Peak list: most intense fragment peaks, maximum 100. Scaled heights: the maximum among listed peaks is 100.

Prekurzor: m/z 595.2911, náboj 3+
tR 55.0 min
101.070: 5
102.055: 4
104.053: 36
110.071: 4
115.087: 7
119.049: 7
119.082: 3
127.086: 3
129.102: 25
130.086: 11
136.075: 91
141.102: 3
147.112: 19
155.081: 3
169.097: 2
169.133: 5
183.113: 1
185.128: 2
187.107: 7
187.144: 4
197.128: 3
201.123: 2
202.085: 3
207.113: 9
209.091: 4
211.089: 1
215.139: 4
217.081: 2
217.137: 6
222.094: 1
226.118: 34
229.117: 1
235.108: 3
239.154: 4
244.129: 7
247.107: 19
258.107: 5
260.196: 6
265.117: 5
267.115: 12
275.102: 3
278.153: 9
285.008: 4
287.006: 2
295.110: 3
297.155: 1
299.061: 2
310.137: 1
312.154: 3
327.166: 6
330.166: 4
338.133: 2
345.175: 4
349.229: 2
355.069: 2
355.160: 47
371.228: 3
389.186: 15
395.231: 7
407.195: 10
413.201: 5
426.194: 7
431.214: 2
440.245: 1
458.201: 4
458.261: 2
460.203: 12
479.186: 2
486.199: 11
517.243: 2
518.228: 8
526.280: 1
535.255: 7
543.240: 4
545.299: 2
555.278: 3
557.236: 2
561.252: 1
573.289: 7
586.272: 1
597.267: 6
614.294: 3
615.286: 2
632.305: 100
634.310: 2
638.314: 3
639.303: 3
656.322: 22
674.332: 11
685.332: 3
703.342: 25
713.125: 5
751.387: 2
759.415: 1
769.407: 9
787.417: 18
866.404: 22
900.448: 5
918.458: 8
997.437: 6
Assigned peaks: y1 +K (147.112); y2 +M (278.153); y3 +E (407.195); y4 +Q (535.255); y5 +P (632.305); y6 +A (703.342); y7 +Y (866.404); y8 +M (997.437); b2 +DK (244.129); b3 +T (345.175); b4 +D (460.203); b5 +L (573.289); b6 +T (674.332); b7 +L (787.417); b8 +M (918.458); y1-H2O (129.102); y1-NH3 (130.086); y3-H2O (389.186); y4-H2O (517.243); y4-NH3 (518.228); y5-H2O (614.294); y5-NH3 (615.286); y6-H2O (685.332); b2-H2O (226.118); b3-H2O (327.166); b4-NH3++ (222.094); b5-H2O (555.278); b6-H2O (656.322); b7-H2O (769.407); b8-H2O (900.448); internal-AP-CO (141.102); internal-AP (169.097); internal-LT-CO (187.144); internal-LT-H2O (197.128); internal-DL-CO (201.123); internal-YA-CO (207.113); internal-LT (215.139); internal-TD (217.081); internal-DL (229.117); internal-YA (235.108); internal-QE (258.107); internal-MY-CO (267.115); internal-MY (295.110); internal-APQ (297.155); internal-TDL-H2O (312.154); internal-TDL (330.166); internal-PQE (355.160); internal-APQE (426.194); internal-TDLT (431.214); internal-KTDL (458.261); internal-PQEM (486.199); Q immonium (101.070); E immonium (102.055); M immonium (104.053); Y immonium (136.075)
Assignment: DKTDLTLMYAPQEMK (99%)
Chemical formula: C77H126N18O26S2
Theoretical neutral mass: 1782.8532 Da
Mass error: -1.0 ppm
Intensity explained: 81%
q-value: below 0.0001
Source protein: DUF5723 domain-containing protein (HMPREF9195_00197, A0AA87TFG8)
Order taken from the database: D1-K2

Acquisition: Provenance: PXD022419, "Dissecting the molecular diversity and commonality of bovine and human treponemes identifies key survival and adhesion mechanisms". Experimental condition: material: cell pellet. Cleaved with trypsin. Note that the instrument was Q Exactive.